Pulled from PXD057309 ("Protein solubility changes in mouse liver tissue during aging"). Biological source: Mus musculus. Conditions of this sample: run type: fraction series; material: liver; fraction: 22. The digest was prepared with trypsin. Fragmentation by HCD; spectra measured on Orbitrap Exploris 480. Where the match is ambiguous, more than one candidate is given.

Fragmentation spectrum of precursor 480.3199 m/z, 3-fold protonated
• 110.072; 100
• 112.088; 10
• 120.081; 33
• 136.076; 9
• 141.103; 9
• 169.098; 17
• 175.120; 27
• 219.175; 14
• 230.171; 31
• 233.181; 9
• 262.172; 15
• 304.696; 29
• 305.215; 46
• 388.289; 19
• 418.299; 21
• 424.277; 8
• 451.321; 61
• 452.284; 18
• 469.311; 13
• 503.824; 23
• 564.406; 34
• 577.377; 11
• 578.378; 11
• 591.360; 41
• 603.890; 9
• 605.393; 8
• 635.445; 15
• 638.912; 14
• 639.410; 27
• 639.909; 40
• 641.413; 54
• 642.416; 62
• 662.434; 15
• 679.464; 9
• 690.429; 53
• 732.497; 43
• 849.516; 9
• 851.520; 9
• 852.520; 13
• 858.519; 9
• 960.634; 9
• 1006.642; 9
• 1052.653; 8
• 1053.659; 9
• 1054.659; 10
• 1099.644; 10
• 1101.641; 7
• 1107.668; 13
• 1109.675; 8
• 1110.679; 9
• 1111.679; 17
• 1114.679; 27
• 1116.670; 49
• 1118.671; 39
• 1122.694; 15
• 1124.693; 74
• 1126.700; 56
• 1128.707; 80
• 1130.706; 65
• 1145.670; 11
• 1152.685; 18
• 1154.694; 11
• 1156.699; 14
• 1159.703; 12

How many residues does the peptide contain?
Number of residues: 7.

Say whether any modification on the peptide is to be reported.
Yes, list a TMTpro tag on the N-terminus and a TMTpro tag on K7.

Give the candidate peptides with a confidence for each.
{"[+304.2071]-FRVPALK[+304.2071]": "99%"}

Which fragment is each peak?
y1 at 451.321, b3-17 at 690.429, tag ion at 305.215, y4 at 732.497, b2-17 at 591.360, y2 at 564.406, immonium F at 120.081, b2^2 at 304.696, b1 at 452.284, y3 at 635.445, immonium R-17 at 112.088, b5-17 at 858.519, a3 at 679.464

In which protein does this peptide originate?
Pseudouridylate synthase PUS7L (Pus7l, Q8CE46), residues 627 to 633.

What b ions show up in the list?
b1 and b2.

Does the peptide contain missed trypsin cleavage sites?
Yes: after R2 (1 in all).

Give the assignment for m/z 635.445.
The peak at m/z 635.445 is y3: the last 3 residues (ALK), charge 1+.